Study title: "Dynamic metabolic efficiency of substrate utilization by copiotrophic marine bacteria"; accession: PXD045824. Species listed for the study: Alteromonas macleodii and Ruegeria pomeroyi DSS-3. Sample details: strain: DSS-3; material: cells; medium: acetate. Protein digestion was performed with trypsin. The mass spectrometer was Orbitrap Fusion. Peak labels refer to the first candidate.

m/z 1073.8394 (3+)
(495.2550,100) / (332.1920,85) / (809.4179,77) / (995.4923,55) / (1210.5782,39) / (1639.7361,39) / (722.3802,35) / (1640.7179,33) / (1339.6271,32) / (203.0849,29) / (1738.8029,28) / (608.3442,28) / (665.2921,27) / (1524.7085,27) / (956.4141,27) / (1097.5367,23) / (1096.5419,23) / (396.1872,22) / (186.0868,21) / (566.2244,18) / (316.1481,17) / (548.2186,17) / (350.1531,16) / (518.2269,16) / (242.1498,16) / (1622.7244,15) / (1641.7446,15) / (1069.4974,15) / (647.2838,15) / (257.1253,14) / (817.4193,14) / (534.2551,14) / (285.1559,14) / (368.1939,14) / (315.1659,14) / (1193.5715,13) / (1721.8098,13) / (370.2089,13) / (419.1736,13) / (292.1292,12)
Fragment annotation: 332.1920: y3 +GQK, 495.2550: y4 +Y, 608.3442: y5 +I, 722.3802: y6 +N, 809.4179: y7 +S, 995.4923: y8 +W, 1096.5419: y9 +T, 1210.5782: y10 +N, 1339.6271: y11 +E, 1524.7085: y13 +GQ, 1639.7361: y14 +D, 1738.8029: y15 +V, 203.0849: b2 +MA, 350.1531: b3 +F, 566.2244: b5 +SE, 665.2921: b6 +V, 956.4141: b9 +YGA, 1069.4974: b10 +L, 315.1659: y3-17, 1193.5715: y10-17, 1622.7244: y14-17, 419.1736: b4-18, 548.2186: b5-18, 647.2838: b6-18, 186.0868: internal QG, 242.1498: internal LQ, 257.1253: internal QQ, 285.1559: internal QGV, 292.1292: internal YGA, 316.1481: internal SEV, 370.2089: internal LQQ, 1097.5367: y9+i
Sequence: MAFSEVYGALQQGVVDGQENTWSNIYGQK
Estimated confidence: 99%
Modifications: none | Elemental formula: C142H211N37O47S | Cleavages seen: 18 of 28 | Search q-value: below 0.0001 | Protein's organism: Ruegeria pomeroyi